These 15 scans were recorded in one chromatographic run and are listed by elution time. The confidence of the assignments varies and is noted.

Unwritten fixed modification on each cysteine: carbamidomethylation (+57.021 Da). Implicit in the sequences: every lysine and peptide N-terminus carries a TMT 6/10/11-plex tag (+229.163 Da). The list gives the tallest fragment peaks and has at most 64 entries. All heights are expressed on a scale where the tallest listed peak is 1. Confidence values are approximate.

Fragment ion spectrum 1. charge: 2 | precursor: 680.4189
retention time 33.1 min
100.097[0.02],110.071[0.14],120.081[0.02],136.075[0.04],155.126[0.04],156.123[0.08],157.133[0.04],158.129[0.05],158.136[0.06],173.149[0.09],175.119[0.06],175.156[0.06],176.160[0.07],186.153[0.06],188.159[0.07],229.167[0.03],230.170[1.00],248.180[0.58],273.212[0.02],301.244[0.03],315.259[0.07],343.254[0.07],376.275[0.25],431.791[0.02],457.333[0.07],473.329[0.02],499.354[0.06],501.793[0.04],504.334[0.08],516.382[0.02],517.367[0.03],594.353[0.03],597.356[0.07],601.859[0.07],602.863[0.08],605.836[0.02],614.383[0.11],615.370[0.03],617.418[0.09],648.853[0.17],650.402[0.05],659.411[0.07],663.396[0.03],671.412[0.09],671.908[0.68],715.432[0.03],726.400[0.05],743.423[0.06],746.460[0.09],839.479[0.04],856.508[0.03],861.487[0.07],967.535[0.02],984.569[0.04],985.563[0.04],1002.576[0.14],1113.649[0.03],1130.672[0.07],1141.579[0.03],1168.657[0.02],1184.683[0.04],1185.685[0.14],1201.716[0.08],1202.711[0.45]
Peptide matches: {"IRDEIQK": 0.95}
Elemental formula: C54[13C]8H108N14[15N]2O17
Monoisotopic mass: 1358.8287 Da
Matched intensity: 47%
Cleavages seen: 6 of 6
Peak annotations:
tag ion: 230.170
prec-NH3(2+): 671.908
y1: 376.275
b3: 614.383
y4: 746.460
y3: 617.418
prec-H2O(2+): 671.412
y2: 504.334
b1: 343.254
y5: 861.487
b3-NH3: 597.356
a1: 315.259
b4: 743.423
b2: 499.354
b4-NH3: 726.400
b6: 984.569
b5-NH3: 839.479
a4: 715.432
b5: 856.508
b6-NH3: 967.535

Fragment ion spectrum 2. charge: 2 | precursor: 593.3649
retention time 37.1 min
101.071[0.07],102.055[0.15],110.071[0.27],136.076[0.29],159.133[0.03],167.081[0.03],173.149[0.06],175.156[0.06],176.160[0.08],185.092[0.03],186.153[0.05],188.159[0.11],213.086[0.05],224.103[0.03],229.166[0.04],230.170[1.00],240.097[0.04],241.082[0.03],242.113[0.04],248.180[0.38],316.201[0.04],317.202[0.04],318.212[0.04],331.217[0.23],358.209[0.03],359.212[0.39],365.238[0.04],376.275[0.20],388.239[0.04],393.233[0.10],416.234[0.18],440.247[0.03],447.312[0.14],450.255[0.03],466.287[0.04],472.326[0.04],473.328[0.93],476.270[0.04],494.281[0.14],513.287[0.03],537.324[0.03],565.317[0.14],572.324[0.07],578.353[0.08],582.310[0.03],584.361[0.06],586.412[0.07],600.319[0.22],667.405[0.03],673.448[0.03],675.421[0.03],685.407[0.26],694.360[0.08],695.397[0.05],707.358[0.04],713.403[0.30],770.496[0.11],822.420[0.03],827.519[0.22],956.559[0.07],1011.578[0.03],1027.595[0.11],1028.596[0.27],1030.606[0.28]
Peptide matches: {"EGPSLPK": 0.50, "something unlisted": 0.50}
Peak annotations:
tag ion: 230.170
y2: 473.328
b1: 359.212
b5: 713.403
a5: 685.407
a1: 331.217
y6: 827.519
b4: 600.319
y1: 376.275
b2: 416.234
Imm-E: 102.055
y5: 770.496
y3: 586.412
a4: 572.324
prec-H2O(2+): 584.361
b5-H2O: 695.397
a2: 388.239
internal-GPS: 242.113
b3: 513.287
b4-H2O: 582.310
y4: 673.448
internal-GPS-H2O: 224.103

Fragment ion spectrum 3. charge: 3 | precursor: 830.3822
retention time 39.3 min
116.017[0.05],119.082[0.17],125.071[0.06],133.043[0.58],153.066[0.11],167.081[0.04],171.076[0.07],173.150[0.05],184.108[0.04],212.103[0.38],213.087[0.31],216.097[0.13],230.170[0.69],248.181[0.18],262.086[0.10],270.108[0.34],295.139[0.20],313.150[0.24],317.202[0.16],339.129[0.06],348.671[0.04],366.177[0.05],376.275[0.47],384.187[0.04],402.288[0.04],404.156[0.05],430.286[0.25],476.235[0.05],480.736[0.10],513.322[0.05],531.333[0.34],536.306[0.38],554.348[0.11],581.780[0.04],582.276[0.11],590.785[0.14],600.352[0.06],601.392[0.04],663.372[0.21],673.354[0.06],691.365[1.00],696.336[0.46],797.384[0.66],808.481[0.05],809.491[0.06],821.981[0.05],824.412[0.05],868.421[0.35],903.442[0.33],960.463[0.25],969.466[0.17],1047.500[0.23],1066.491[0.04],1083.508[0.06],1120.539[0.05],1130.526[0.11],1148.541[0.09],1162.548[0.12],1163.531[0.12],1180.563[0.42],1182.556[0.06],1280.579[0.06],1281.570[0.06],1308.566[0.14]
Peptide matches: no reliable match

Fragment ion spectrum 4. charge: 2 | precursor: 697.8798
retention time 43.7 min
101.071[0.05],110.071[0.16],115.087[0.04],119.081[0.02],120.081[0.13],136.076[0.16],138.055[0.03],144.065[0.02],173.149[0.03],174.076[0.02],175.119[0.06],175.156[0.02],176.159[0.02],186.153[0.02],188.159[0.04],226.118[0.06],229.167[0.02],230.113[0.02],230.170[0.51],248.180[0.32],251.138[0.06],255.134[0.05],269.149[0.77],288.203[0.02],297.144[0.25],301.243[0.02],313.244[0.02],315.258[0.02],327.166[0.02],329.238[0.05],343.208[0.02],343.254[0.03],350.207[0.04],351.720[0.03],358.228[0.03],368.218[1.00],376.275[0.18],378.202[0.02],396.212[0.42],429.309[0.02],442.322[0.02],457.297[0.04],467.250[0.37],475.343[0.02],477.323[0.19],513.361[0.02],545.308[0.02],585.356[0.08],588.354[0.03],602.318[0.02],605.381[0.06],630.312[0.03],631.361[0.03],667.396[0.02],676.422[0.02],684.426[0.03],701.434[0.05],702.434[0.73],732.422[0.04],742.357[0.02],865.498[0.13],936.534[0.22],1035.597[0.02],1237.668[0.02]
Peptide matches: unassigned

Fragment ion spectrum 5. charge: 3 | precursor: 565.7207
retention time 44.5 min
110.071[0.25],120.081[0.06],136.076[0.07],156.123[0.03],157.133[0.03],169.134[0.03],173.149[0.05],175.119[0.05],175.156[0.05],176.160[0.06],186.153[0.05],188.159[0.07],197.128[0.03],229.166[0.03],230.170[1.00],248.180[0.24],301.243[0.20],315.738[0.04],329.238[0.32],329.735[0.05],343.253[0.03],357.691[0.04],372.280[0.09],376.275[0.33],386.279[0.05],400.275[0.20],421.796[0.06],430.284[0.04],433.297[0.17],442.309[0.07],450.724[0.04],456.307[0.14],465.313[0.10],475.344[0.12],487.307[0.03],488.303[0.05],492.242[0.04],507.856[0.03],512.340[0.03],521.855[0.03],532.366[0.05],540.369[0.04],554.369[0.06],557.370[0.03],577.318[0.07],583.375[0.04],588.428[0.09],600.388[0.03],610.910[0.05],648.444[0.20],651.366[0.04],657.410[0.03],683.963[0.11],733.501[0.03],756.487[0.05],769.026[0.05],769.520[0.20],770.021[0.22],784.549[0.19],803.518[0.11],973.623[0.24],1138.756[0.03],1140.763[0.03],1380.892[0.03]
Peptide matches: {"VAPGKPVLVK": 0.90}
Elemental formula: C72[13C]12H146N15[15N]3O17
Monoisotopic mass: 1694.1427 Da
Matched intensity: 49%
Cleavages seen: 6 of 9
Peak annotations:
tag ion: 230.170
y1: 376.275
b1: 329.238
a1: 301.243
b2: 400.275
y8(2+): 648.444
y5: 784.549
b5(2+): 456.307
y2: 475.344
y9(2+): 683.963
y3: 588.428
a2: 372.280
b7(2+): 554.369
b8(2+): 610.910
internal-APGK: 583.375
internal-PGK: 512.340

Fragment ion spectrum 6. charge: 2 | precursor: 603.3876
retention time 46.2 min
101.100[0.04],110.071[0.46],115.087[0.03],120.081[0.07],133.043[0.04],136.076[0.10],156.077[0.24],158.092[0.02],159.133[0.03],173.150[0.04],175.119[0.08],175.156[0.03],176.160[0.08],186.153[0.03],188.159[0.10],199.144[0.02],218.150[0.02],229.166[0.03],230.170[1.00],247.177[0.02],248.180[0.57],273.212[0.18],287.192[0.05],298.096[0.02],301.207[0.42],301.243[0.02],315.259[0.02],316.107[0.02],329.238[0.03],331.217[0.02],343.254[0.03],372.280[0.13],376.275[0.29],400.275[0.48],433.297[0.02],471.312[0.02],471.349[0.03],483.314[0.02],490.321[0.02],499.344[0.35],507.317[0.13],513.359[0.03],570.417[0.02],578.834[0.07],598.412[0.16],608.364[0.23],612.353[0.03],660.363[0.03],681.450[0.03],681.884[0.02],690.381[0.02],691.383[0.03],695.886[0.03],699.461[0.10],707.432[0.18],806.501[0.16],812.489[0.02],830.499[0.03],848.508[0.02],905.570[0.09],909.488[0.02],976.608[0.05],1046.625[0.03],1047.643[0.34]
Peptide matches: {"AVVVTMK": 0.95}
Elemental formula: C49[13C]8H102N10[15N]2O13S
Monoisotopic mass: 1204.7619 Da
Matched intensity: 57%
Cleavages seen: 6 of 6
Peak annotations:
tag ion: 230.170
b2: 400.275
b1: 301.207
b3: 499.344
y1: 376.275
y3: 608.364
y4: 707.432
a1: 273.212
b4: 598.412
y5: 806.501
a2: 372.280
y2: 507.317
b5: 699.461
y6: 905.570
a3: 471.349
b5-H2O: 681.450
b6: 830.499
internal-VV: 199.144
b6-H2O: 812.489
a4: 570.417

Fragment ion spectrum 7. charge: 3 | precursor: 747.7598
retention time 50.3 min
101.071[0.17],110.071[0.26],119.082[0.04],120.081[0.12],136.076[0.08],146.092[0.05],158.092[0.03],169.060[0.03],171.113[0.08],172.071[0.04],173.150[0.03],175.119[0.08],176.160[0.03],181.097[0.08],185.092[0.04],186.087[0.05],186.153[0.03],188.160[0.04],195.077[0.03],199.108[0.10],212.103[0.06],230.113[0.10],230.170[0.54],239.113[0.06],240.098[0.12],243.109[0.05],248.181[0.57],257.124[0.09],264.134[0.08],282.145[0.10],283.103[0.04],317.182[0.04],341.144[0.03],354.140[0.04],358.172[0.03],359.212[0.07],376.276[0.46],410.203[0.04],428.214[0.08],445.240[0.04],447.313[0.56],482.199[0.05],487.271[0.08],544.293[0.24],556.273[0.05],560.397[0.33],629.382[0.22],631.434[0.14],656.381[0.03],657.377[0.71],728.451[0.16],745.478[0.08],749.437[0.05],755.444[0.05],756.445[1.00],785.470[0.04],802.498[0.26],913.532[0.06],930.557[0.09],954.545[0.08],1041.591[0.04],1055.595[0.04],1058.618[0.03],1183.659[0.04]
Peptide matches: {"EQGLVPTTQQQGNALAK": 0.99}
Elemental formula: C91[13C]8H167N25[15N]2O31
Monoisotopic mass: 2240.2530 Da
Matched intensity: 74%
Cleavages seen: 15 of 16
Peak annotations:
b5: 756.445
b4: 657.377
y2: 447.313
tag ion: 230.170
y1: 376.276
y3: 560.397
y6: 802.498
b3: 544.293
a4: 629.382
Imm-Q: 101.071
y5-NH3: 728.451
y4: 631.434
internal-TQ: 230.113
internal-PT: 199.108
internal-QQ: 257.124
y7: 930.557
y5: 745.478
internal-PT-H2O: 181.097
internal-GL: 171.113
internal-PTTQ: 428.214
b7: 954.545
b2: 487.271
b1: 359.212
y7-NH3: 913.532
internal-TQ-H2O: 212.103
internal-QG: 186.087
internal-GNA: 243.109
internal-PTTQQ: 556.273
internal-GN: 172.071
b9: 1183.659
y6-NH3: 785.470
y8-NH3: 1041.591
b8: 1055.595
internal-TQQ: 358.172
y8: 1058.618
internal-QG-CO: 158.092

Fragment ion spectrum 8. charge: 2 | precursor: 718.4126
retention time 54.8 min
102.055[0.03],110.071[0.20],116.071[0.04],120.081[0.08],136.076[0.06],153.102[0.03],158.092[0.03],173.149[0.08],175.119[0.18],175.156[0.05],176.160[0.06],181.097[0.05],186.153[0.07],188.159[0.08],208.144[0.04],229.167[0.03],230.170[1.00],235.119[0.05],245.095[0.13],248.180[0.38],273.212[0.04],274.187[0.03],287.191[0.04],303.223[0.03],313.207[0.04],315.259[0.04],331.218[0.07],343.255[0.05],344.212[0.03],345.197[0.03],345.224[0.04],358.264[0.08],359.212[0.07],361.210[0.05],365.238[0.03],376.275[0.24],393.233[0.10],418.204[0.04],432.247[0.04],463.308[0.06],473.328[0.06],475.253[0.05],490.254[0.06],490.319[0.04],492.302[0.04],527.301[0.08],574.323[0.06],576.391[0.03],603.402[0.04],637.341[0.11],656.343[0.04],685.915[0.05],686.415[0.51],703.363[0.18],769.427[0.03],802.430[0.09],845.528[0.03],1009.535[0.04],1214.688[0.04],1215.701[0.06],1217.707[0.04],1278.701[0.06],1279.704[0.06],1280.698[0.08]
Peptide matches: {"EMIQELSK": 0.50, "something unlisted": 0.50}
Peak annotations:
tag ion: 230.170
y1: 376.275
y1-H2O: 358.264
a1: 331.218
b1: 359.212
b2: 490.254
y2: 463.308
y3: 576.391
Imm-E: 102.055
y4-H2O(2+): 344.212

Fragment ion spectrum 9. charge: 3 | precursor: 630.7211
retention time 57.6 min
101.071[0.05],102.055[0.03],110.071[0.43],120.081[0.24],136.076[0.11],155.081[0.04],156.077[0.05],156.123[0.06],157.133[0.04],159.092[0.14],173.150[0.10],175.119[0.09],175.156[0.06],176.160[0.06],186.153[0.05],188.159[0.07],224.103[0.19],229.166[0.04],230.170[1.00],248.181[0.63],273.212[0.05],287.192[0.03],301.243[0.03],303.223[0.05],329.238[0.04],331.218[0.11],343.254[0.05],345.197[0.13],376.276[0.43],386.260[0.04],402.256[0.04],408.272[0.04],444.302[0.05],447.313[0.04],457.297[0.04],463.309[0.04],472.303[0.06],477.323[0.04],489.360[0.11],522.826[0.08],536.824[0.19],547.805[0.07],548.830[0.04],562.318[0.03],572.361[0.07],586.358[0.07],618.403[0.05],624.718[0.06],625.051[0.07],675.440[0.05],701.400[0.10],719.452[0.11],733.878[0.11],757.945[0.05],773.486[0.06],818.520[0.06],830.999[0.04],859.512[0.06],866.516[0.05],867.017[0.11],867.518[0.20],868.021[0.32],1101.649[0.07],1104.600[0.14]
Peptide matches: {"DLKQEVTELK": 0.99}
Elemental formula: C76[13C]12H151N16[15N]3O25
Monoisotopic mass: 1889.1442 Da
Matched intensity: 37%
Cleavages seen: 8 of 9
Peak annotations:
tag ion: 230.170
y1: 376.276
b5(2+): 536.824
b1: 345.197
y2: 489.360
y4: 719.452
b8(2+): 701.400
prec-NH3(3+): 625.051
b6(2+): 586.358
b4(2+): 472.303
y5: 818.520
y9(2+): 773.486
prec-H2O(3+): 624.718
y3: 618.403
b9(2+): 757.945
Imm-Q: 101.071
b3(2+): 408.272
Imm-E: 102.055

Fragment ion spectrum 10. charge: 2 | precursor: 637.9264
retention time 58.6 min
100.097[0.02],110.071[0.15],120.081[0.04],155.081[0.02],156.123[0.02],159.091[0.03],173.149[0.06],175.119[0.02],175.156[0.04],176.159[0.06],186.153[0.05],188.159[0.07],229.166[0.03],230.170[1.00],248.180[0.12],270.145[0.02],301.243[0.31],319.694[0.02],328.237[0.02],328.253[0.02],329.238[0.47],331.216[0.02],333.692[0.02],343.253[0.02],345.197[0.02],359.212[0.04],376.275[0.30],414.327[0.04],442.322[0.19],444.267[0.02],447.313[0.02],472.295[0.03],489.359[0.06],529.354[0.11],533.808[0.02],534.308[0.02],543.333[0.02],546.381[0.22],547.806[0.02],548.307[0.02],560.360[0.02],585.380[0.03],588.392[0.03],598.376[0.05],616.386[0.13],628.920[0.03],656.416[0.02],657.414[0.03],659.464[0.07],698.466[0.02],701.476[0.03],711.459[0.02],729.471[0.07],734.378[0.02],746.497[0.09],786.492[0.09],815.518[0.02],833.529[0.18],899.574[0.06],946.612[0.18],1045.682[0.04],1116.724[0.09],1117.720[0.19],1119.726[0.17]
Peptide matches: {"VISSIGLK": 0.98}
Elemental formula: C53[13C]8H109N11[15N]2O15
Monoisotopic mass: 1273.8375 Da
Matched intensity: 69%
Cleavages seen: 7 of 7
Peak annotations:
tag ion: 230.170
b1: 329.238
a1: 301.243
y1: 376.275
y3: 546.381
b2: 442.322
y6: 833.529
y7: 946.612
b4: 616.386
b3: 529.354
b6: 786.492
y5: 746.497
y4: 659.464
b5: 729.471
y2: 489.359
b7: 899.574
b4-H2O: 598.376
a2: 414.327
a5: 701.476
a4: 588.392
prec-H2O(2+): 628.920
b5-H2O: 711.459
y6-H2O: 815.518

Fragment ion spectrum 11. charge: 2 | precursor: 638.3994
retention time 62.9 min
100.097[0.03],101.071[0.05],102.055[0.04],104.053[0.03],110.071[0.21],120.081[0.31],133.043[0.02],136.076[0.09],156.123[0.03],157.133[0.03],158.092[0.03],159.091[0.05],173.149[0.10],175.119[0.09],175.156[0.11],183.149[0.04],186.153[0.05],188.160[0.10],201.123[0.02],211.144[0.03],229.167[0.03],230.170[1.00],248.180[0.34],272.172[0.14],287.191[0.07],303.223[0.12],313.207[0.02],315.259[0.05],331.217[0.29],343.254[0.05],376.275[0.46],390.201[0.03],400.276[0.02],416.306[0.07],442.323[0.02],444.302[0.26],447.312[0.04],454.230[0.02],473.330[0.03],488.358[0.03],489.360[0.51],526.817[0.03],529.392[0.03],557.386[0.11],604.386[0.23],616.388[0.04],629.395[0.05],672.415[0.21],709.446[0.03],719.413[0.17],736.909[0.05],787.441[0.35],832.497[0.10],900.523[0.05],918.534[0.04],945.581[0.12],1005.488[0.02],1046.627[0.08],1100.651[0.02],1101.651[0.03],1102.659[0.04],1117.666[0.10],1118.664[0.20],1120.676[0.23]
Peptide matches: {"TLIDDLK": 0.90}
Elemental formula: C52[13C]8H104N10[15N]2O17
Monoisotopic mass: 1274.7851 Da
Matched intensity: 56%
Cleavages seen: 6 of 6
Peak annotations:
tag ion: 230.170
y2: 489.360
y1: 376.275
b5: 787.441
b1: 331.217
b2: 444.302
y3: 604.386
b4: 672.415
y4: 719.413
a1: 303.223
y6: 945.581
b3: 557.386
y5: 832.497
a2: 416.306
prec-H2O(2+): 629.395
b6: 900.523
a3: 529.392

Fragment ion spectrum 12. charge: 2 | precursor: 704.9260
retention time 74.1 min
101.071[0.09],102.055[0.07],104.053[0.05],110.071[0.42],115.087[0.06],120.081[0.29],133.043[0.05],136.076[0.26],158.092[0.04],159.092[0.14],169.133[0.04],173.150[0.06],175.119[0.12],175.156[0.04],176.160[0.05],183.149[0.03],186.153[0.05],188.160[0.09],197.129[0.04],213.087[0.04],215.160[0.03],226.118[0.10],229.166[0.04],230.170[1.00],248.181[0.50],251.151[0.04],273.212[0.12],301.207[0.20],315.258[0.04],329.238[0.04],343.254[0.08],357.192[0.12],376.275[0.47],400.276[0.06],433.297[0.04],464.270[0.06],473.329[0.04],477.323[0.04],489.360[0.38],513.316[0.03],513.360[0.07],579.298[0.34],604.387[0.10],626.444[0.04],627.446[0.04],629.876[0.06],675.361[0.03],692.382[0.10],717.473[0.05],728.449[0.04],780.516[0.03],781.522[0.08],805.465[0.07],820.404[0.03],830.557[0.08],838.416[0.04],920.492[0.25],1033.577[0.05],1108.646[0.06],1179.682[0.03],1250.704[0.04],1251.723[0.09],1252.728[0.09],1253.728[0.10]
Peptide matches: {"M(+15.99)TTLLDLK": 0.70, "something unlisted": 0.30}
Peak annotations:
tag ion: 230.170
y1: 376.275
y2: 489.360
b3: 579.298
b6: 920.492
b4: 692.382
y3: 604.387
y5: 830.557
b5: 805.465
Imm-M: 104.053
y4: 717.473
b7: 1033.577

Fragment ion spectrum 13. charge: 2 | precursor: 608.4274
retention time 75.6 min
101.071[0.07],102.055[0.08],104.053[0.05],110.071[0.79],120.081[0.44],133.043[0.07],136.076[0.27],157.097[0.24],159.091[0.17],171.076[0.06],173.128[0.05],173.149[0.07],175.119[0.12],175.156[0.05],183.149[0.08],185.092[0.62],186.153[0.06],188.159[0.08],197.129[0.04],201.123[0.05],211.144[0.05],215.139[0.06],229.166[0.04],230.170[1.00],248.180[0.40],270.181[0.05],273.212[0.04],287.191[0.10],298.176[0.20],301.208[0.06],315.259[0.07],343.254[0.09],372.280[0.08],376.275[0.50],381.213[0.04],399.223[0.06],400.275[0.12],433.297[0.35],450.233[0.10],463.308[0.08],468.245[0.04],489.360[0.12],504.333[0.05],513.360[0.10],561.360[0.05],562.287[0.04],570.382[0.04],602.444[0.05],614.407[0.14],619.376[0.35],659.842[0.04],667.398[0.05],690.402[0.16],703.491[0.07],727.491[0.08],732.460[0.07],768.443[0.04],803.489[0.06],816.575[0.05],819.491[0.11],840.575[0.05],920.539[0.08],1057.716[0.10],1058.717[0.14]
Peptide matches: {"GLLTLLK": 0.75, "GLLTILK": 0.10}
The I/L forms fit the peaks equally well.
Peak annotations under the best match:
tag ion: 230.170
y1: 376.275
b4: 614.407
y2: 489.360
b2: 400.275
b3: 513.360
b1: 287.191
a2: 372.280
b5: 727.491
y4: 703.491
y5: 816.575
b6: 840.575
y3: 602.444

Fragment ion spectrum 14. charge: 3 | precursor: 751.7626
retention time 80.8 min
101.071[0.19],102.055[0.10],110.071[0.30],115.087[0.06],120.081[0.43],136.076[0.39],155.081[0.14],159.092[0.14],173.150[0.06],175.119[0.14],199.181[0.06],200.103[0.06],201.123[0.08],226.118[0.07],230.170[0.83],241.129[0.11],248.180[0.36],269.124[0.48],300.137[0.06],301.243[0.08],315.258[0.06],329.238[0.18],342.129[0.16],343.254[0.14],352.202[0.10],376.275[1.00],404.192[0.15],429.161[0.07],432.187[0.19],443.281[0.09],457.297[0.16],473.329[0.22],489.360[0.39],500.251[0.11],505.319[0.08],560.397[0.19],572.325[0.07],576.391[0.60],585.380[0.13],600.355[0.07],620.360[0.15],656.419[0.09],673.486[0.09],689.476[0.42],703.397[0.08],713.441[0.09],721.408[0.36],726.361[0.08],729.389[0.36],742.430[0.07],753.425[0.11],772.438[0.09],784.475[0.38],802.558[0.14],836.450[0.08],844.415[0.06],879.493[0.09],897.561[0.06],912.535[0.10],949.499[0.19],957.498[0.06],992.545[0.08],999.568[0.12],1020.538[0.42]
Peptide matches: {"VQYTPMAPGNYLISIK": 0.99}
Elemental formula: C99[13C]8H171N21[15N]2O27S
Monoisotopic mass: 2252.2645 Da
Matched intensity: 53%
Cleavages seen: 11 of 15
Peak annotations:
y1: 376.275
tag ion: 230.170
y3: 576.391
internal-PGN: 269.124
b7: 1020.538
y4: 689.476
Imm-Y: 136.076
y2: 489.360
b4: 721.408
internal-PGNY: 432.187
b6: 949.499
Imm-Q: 101.071
b1: 329.238
b2: 457.297
b3: 620.360
y5: 802.558
a7: 992.545
a1: 301.243
b4-H2O: 703.397
internal-APG: 226.118
internal-PMA: 300.137

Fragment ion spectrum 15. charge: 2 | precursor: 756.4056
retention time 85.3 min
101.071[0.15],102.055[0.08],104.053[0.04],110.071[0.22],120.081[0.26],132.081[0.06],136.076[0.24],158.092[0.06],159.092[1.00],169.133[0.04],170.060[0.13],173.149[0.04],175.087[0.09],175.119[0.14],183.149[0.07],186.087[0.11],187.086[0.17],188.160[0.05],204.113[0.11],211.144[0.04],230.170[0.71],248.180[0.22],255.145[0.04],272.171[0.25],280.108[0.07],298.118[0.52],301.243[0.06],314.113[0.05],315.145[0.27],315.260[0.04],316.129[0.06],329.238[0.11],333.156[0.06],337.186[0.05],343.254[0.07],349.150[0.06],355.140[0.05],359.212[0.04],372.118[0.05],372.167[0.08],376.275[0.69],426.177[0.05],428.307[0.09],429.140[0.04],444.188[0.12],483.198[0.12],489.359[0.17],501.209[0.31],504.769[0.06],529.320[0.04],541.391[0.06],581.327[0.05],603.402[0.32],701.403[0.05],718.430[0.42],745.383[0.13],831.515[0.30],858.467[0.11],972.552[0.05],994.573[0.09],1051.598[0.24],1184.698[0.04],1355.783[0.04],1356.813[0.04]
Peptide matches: unidentified

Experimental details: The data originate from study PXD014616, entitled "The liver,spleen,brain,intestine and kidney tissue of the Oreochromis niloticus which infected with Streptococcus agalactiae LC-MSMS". Species: Oreochromis niloticus niloticus. Recorded for this sample: fraction: 10. Digestion: trypsin. The fragmentation method was HCD, and the measurements were made on Q Exactive.